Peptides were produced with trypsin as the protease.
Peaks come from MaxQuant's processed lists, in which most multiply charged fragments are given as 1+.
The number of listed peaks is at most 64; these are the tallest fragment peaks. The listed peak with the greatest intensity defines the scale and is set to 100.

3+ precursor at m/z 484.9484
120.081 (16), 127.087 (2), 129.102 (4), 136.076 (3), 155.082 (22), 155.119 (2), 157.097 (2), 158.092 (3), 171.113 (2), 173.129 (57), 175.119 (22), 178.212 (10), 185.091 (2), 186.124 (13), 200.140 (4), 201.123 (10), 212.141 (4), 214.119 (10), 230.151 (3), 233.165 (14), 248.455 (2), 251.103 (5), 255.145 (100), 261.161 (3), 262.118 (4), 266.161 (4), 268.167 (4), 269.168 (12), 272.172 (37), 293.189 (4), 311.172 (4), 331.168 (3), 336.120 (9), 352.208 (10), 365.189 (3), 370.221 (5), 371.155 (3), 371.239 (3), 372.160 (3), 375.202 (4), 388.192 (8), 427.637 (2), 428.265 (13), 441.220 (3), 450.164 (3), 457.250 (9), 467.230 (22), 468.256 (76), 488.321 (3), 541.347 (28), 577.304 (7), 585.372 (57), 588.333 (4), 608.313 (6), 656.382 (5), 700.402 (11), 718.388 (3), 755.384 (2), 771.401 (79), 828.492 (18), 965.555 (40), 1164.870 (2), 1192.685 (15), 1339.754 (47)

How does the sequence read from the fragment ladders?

For precursor m/z 484.9484 and charge 3+: neutral mass 1451.823 Da.

y series (read from the C-terminus; start 19.018, water plus a proton):
y1 175.119: +156.101 = R
y ion 488.321: +313.202 = residues not identified by this step
y ion 585.372: +97.051 = P
y ion 700.402: +115.030 = D
y ion 828.492: +128.090 = K
y ion 965.555: +137.063 = H
y ion 1192.685: +227.130 = a gap, perhaps A + R, or L/I + N, or Q + V
y ion 1339.754: +147.069 = F
Last y ion to MH+: 113.08 = L/I

b-ion ladder, read starting at the N-terminus, from a single proton (1.007):
b2 261.161: +260.154 = a gap, perhaps F + L/I
b3 375.202: +114.041 = N

From b 375.202, y 965.555 and the neutral mass: 113.08 = L/I

The steps fix LFNLHKDP[313.202 Da]R, where a mass stands for residues that they leave open. Mass does not tell L from I, so L stands for either.

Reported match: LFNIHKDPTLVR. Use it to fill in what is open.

Gap 313.202 -> TLV (313.200)
Peptide mass: 1451.825 Da (calculated).

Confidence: 0.99
Assignments:
immonium F 120.081
y1-NH3 158.092
y1 175.119
a2 233.165
b2 261.161
y5^2 293.189
b3 375.202
y4 488.321
y5 585.372
y10-NH3^2 588.333
b5-NH3 608.313
y6 700.402
y7 828.492
y8 965.555
y10 1192.685
y11 1339.754